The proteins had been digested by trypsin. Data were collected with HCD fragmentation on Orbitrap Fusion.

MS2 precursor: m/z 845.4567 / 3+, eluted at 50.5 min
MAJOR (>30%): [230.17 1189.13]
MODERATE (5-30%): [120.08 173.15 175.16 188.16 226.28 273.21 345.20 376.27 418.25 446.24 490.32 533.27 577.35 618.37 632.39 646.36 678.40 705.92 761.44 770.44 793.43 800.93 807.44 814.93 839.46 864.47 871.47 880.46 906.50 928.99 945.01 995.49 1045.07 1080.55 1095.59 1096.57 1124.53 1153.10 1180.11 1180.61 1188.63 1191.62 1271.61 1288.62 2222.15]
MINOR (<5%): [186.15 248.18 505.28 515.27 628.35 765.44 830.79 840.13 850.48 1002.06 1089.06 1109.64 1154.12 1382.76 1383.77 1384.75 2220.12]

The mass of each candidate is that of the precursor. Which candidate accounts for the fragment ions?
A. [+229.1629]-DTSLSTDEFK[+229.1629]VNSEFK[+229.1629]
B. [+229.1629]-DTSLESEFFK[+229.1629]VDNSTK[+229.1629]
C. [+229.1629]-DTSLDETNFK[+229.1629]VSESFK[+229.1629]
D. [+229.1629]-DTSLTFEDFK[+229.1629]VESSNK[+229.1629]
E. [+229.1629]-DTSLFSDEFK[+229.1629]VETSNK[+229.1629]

E = [+229.1629]-DTSLFSDEFK[+229.1629]VETSNK[+229.1629].

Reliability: 99%
Fragment ions:
376.27 y1 +K[+229.1629]
490.32 y2 +N
577.35 y3 +S
678.40 y4 +T
807.44 y5 +E
906.50 y6 +V
632.39 y7²⁺ +K[+229.1629]
705.92 y8²⁺ +F
770.44 y9²⁺ +E
871.47 y11²⁺ +SD
945.01 y12²⁺ +F
1045.07 y14²⁺ +SL
1095.59 y15²⁺ +T
345.20 b1 +[+229.1629]-D
446.24 b2 +T
533.27 b3 +S
646.36 b4 +L
793.43 b5 +F
880.46 b6 +S
995.49 b7 +D
1124.53 b8 +E
1271.61 b9 +F
814.93 b10²⁺ +K[+229.1629]
864.47 b11²⁺ +V
928.99 b12²⁺ +E
761.44 y9-H2O²⁺
515.27 b3-H2O
628.35 b4-H2O
418.25 a2
505.28 a3
618.37 a4
765.44 a5
839.46 precursor-H2O³⁺
120.08 Imm-F
230.17 cleaved tag